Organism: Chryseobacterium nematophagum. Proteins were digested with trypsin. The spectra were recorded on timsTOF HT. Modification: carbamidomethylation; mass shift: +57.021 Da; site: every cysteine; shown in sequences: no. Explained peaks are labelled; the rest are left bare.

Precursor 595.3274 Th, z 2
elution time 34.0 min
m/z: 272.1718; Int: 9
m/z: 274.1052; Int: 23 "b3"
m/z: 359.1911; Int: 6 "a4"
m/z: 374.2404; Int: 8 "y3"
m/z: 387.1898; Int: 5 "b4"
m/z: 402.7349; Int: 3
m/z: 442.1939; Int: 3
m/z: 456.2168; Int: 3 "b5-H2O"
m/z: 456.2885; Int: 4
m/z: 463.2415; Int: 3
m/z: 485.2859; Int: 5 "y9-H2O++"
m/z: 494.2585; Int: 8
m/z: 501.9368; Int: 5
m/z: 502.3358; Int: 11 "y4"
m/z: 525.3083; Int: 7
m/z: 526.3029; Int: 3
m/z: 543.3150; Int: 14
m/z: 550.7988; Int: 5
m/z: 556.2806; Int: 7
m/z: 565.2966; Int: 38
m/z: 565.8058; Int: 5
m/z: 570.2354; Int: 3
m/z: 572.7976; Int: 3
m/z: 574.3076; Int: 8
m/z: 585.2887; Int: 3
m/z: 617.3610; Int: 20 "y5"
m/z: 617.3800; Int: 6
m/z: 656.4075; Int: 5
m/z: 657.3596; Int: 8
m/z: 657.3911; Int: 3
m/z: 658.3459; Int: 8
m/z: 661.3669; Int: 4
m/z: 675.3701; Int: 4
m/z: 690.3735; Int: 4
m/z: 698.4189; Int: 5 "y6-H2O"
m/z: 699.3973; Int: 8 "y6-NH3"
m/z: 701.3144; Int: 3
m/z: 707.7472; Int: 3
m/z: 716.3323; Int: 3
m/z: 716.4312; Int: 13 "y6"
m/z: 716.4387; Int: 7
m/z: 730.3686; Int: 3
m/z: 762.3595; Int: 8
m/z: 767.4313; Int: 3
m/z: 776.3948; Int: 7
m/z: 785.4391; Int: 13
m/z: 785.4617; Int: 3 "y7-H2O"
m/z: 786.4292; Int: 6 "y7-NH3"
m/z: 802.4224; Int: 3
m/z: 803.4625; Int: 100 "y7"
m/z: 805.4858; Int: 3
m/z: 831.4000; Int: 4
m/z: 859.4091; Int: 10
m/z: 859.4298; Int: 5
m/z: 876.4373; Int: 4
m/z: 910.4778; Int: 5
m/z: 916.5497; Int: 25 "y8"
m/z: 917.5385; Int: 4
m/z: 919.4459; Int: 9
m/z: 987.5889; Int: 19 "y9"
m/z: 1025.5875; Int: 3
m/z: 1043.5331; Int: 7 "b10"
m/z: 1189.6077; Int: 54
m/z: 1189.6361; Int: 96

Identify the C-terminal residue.
Lysine, written K.

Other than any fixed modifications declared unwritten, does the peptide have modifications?
No, none.

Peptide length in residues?
Number of residues: 11.

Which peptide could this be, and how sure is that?
SDAISVDKLNK
Est. probability: 99%

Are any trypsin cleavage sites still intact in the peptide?
The missed-cleavage count is 1, with no cut after K8.

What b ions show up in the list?
b3, b4 and b10.

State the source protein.
DUF4920 domain-containing protein (D1632_11780, A0A3M7L6D8), residues 51 to 61.